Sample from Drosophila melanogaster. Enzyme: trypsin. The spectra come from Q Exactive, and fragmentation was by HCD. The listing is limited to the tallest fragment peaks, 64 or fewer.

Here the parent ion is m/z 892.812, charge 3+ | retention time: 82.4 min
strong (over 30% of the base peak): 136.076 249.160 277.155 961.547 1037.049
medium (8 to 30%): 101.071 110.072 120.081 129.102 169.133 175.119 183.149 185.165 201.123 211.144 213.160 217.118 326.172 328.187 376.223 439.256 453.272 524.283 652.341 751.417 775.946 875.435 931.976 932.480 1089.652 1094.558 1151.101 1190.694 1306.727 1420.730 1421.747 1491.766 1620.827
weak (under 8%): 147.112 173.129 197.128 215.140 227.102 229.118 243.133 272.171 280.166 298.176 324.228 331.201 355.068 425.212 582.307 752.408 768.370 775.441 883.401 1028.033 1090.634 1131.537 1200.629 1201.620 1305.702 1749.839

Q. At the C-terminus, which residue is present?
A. That is arginine (R).

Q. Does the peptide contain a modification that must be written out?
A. None.

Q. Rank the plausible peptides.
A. YLVLDPLLEEADDTKPIVQVYSR
Probability correct: 0.99

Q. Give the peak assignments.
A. 175.119 is y1 +R | 425.212 is y3 +YS | 524.283 is y4 +V | 652.341 is y5 +Q | 751.417 is y6 +V | 961.547 is y8 +PI | 1089.652 is y9 +K | 1190.694 is y10 +T | 1305.702 is y11 +D | 1420.730 is y12 +D | 1491.766 is y13 +A | 1620.827 is y14 +E | 1749.839 is y15 +E | 875.435 is y15^2 | 931.976 is y16^2 +L | 1037.049 is y18^2 +PL | 1094.558 is y19^2 +D | 1151.101 is y20^2 +L | 1200.629 is y21^2 +V | 277.155 is b2 +YL | 376.223 is b3 +V | 1028.033 is y18-18^2 | 249.160 is a2 | 183.149 is internal PL-28 | 185.165 is internal LV-28 | 201.123 is internal LD-28 | 211.144 is internal PL | 213.160 is internal LV | 215.140 is internal LE-28 | 229.118 is internal LD | 243.133 is internal LE | 324.228 is internal PLL | 326.172 is internal LDP | 328.187 is internal VLD | 439.256 is internal LDPL | 453.272 is internal PLLE | 101.071 is imm(Q) | 136.076 is imm(Y) | 932.480 is y16^2+i

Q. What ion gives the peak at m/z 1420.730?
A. mz=1420.730; ion=y12; description=the last 12 residues (DDTKPIVQVYSR), charge 1+